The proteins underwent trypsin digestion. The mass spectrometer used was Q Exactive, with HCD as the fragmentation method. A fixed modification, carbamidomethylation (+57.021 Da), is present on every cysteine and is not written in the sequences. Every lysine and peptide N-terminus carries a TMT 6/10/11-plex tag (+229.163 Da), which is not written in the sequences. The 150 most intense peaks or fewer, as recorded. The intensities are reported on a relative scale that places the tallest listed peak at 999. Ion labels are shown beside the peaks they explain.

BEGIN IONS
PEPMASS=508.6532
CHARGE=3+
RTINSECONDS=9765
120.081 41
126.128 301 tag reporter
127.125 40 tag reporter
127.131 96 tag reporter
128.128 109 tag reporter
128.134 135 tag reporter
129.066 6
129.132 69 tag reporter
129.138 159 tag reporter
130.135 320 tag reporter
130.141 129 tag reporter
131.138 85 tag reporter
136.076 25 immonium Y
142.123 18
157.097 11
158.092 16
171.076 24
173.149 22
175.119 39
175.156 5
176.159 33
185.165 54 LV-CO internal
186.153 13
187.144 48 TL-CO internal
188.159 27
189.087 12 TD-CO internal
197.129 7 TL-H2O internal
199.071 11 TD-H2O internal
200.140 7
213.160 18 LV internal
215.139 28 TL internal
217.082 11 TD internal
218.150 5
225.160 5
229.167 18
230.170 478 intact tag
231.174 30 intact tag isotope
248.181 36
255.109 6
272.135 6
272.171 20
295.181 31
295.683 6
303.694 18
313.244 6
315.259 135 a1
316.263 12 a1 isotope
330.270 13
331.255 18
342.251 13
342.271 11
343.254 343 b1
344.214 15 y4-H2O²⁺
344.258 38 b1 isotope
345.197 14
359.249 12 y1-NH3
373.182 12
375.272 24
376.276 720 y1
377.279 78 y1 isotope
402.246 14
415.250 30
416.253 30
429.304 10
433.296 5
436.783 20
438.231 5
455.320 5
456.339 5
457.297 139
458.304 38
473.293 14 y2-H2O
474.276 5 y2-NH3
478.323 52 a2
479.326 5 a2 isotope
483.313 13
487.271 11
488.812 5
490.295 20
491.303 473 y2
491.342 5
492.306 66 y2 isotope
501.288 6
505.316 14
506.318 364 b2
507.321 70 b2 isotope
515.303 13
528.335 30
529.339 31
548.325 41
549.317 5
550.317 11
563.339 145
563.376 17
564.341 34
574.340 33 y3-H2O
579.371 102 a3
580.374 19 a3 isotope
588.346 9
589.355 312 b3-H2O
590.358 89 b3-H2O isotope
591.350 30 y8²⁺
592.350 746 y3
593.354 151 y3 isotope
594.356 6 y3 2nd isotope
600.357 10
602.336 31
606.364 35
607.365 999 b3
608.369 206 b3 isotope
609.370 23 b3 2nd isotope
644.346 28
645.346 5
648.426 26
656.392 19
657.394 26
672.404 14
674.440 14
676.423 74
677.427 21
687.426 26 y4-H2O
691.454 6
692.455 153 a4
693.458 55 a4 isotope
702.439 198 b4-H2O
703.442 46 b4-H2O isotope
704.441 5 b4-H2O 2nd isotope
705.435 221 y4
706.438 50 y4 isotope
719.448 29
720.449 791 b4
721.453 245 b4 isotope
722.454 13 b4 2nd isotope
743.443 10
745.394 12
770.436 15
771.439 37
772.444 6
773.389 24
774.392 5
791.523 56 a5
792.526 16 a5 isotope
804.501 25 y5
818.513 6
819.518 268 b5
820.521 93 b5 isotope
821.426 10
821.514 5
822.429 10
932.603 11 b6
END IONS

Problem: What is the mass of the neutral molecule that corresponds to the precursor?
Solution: By the relation M = (m/z − 1.00728) × 3, M is 1522.938 Da.

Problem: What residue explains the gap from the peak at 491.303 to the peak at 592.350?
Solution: Taking the difference yields 101.047, in agreement with threonine (T), residue mass 101.048.

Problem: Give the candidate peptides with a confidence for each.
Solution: {"LYTLVITDK": 0.99}

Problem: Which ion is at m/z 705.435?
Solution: m/z 705.435 represents y4, namely the last 4 residues (ITDK), charge 1+.